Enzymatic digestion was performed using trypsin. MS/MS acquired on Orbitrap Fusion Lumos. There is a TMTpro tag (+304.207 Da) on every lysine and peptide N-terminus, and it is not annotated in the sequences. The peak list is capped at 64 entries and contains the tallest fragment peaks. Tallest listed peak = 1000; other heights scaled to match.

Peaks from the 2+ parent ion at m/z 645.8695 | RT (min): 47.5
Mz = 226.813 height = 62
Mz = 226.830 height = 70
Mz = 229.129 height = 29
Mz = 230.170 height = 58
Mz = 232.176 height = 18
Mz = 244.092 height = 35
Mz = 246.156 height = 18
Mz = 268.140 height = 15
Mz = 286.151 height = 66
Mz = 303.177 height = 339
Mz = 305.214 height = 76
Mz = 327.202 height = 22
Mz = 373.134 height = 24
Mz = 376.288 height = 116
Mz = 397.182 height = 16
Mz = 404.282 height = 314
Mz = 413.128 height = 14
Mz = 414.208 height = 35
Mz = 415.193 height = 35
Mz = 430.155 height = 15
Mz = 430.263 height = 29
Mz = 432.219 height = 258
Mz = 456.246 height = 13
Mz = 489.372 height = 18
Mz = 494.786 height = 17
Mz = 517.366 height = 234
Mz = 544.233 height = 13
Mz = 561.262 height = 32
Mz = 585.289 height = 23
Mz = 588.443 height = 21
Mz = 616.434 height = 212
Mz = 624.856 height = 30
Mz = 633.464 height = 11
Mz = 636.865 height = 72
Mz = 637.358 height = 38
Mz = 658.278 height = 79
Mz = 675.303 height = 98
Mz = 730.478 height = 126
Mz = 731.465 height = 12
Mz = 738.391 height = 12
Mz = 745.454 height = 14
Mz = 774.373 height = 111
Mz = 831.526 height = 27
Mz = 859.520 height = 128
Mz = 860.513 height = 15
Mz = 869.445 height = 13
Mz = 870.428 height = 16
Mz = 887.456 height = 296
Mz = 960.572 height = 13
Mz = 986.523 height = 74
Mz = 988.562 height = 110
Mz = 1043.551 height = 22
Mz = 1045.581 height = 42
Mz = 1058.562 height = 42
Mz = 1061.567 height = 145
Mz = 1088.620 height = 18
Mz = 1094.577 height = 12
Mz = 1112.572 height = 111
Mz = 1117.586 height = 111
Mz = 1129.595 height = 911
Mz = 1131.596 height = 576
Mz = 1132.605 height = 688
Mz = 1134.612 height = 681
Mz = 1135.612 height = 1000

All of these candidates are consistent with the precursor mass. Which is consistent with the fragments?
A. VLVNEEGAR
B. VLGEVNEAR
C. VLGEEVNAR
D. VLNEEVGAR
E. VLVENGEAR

The answer is A, VLVNEEGAR.

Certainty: almost certain, 99%
Matched peaks: {"y2+ +AR": 246.156, "y3+ +G": 303.177, "y4+ +E": 432.219, "y5+ +E": 561.262, "y6+ +N": 675.303, "y7+ +V": 774.373, "y8+ +L": 887.456, "b1+ +V": 404.282, "b2+ +L": 517.366, "b3+ +V": 616.434, "b4+ +N": 730.478, "b5+ +E": 859.520, "b6+ +E": 988.562, "b7+ +G": 1045.581, "y2-NH3+": 229.129, "y3-NH3+": 286.151, "y4-H2O+": 414.208, "y4-NH3+": 415.193, "y5-NH3+": 544.233, "y6-NH3+": 658.278, "y8-H2O+": 869.445, "y8-NH3+": 870.428, "a1+": 376.288, "a2+": 489.372, "a3+": 588.443, "a5+": 831.526, "a6+": 960.572, "parent-H2O++": 636.865, "parent-NH3++": 637.358, "internal LVN": 327.202, "internal NEE": 373.134, "internal NEEG": 430.155, "internal LVNE": 456.246, "whole tag": 305.214}